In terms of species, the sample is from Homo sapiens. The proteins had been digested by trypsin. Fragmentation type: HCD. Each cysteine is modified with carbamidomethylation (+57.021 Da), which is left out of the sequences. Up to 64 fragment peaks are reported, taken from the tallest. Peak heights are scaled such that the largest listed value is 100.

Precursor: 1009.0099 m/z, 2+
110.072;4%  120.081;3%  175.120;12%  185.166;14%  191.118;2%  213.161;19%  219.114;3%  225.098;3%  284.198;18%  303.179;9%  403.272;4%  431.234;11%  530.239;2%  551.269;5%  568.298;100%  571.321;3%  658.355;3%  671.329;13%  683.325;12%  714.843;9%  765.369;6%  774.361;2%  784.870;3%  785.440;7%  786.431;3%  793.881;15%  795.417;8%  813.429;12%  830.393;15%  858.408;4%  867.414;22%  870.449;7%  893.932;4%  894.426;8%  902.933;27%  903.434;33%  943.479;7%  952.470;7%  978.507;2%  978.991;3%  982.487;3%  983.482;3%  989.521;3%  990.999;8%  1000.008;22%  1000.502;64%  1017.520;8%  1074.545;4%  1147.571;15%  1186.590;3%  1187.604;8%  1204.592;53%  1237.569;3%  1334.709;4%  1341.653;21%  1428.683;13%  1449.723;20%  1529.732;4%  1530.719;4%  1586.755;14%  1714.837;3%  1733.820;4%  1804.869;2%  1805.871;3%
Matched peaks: y1 = 175.120; y2 = 303.179; y3 = 431.234; y4 = 568.298; y5 = 683.325; y6 = 830.393; y7 = 943.479; y8 = 1000.502; y9 = 1147.571; y10 = 1204.592; y11 = 1341.653; y11++ = 671.329; y12 = 1428.683; y12++ = 714.843; y13 = 1529.732; y13++ = 765.369; y15 = 1733.820; y15++ = 867.414; y16 = 1804.869; y16++ = 902.933; y17++ = 952.470; b2 = 213.161; b3 = 284.198; b8 = 813.429; b9 = 870.449; b10 = 1017.520; b11 = 1074.545; b14 = 1449.723; b16 = 1714.837; y4-NH3 = 551.269; y8-H2O = 982.487; y8-NH3 = 983.482; y10-H2O = 1186.590; y15-H2O++ = 858.408; y16-H2O++ = 893.932; y16-NH3++ = 894.426; b6-H2O = 571.321; b7-H2O = 658.355; b8-H2O = 795.417; a2 = 185.166; a10 = 989.521; precursor-H2O++ = 1000.008; internal AF-CO = 191.118; internal AF = 219.114; internal SH = 225.098; immonium H = 110.072; immonium F = 120.081; y16++ isotope = 903.434; y16 isotope = 1805.871
Suggested sequence: LVAFGTSHGFGLFDHQQR
P(correct): 0.99
Other candidates: n/a
Molecular formula: C92H133N27O25; Calculated monoisotopic mass: 2015.9966 Da; Explained intensity: 89%; Bonds covered: 16 of 17; Protein's organism: Homo sapiens; Order not shown by the fragments: F4-G5